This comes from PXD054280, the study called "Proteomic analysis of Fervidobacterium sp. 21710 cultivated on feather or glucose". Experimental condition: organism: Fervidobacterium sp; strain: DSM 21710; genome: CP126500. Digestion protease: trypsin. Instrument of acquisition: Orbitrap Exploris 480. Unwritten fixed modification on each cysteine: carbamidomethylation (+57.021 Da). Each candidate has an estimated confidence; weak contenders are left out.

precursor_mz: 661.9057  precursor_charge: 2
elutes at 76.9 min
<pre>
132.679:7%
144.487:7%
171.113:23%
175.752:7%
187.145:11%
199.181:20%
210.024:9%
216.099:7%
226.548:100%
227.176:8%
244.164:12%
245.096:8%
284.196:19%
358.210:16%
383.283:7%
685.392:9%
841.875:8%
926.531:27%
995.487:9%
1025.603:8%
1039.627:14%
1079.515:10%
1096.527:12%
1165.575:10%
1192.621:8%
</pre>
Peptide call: VAILGAIEVVNPK
Conf.: 0.99
Modifications: none | Chemical formula: C61H107N15O17 | Theoretical neutral mass: 1321.7969 Da | Precursor mass error: -0.1 ppm | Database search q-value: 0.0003 | Measured neutral mass: 1321.797 Da | Residues the ladder does not order: V1-A2, G5-I7, E8-V10, P12-K13
Fragment assignments: y2 244.164, y3 358.210, y6 685.392, y9 926.531, y10 1039.627, b2 171.113, b3 284.196